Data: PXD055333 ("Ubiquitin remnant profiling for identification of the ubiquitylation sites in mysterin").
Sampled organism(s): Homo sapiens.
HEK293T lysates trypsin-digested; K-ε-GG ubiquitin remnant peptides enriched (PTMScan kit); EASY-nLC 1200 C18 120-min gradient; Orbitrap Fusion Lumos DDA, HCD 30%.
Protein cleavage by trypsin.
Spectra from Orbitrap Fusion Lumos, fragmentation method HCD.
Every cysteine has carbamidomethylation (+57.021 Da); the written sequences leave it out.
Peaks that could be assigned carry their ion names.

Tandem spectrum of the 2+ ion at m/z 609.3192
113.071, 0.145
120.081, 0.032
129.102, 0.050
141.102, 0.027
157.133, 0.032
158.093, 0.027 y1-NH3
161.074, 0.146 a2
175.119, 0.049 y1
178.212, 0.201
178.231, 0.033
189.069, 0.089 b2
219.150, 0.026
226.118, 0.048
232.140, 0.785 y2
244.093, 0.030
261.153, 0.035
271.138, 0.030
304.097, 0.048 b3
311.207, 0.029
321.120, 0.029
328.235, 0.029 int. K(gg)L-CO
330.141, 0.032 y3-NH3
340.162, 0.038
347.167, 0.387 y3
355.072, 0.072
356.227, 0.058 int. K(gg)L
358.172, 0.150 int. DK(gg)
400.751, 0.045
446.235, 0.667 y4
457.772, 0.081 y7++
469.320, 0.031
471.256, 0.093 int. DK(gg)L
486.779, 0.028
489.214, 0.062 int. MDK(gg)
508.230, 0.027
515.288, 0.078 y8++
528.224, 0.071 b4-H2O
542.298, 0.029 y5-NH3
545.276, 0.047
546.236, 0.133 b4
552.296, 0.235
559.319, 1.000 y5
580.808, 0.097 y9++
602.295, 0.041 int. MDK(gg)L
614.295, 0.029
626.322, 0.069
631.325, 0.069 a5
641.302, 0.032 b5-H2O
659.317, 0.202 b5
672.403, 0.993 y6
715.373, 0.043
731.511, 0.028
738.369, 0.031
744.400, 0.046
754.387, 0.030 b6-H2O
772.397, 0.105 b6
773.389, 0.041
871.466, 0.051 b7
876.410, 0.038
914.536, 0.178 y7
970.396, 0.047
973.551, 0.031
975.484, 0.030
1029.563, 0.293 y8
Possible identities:
1. GMDK(gg)LIVDGR (prob. 0.99)
Monoisotopic mass: 1216.6234 Da
Mass error: +0.4 ppm
Explained intensity: 78%
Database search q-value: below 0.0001
Organism: Homo sapiens
Neutral mass: 1216.624 Da